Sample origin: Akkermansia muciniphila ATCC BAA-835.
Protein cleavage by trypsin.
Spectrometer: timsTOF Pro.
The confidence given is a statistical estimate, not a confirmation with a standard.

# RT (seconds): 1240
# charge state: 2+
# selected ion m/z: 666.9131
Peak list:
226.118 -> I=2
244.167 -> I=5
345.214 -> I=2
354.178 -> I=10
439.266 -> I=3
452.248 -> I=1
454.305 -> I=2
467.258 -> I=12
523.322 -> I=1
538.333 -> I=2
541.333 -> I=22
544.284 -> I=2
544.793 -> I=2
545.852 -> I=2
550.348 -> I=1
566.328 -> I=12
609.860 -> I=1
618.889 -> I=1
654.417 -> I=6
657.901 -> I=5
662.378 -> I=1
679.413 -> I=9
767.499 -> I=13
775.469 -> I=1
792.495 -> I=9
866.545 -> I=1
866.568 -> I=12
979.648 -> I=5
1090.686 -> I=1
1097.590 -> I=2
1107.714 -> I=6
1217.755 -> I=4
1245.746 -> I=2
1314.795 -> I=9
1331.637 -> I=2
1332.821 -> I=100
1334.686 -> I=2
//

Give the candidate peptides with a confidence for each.
PQQIVIIPVTPK - high, 99%

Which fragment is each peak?
b2 (226.118), y2 (244.167), y3 (345.214), b3 (354.178), a4 (439.266), int(QIVI) (454.305), b4 (467.258), y5-H2O (523.322), a5 (538.333), y5 (541.333), y10-NH3^2+ (545.852), b5 (566.328), y6 (654.417), parent-H2O^2+ (657.901), b6-NH3 (662.378), b6 (679.413), y7 (767.499), b7-NH3 (775.469), b7 (792.495), y8 (866.568), y9 (979.648), y10-NH3 (1090.686), y10 (1107.714), y11-H2O (1217.755), parent (1332.821)

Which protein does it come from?
Proline--tRNA ligase (proS, B2UL92), residues 304 to 315.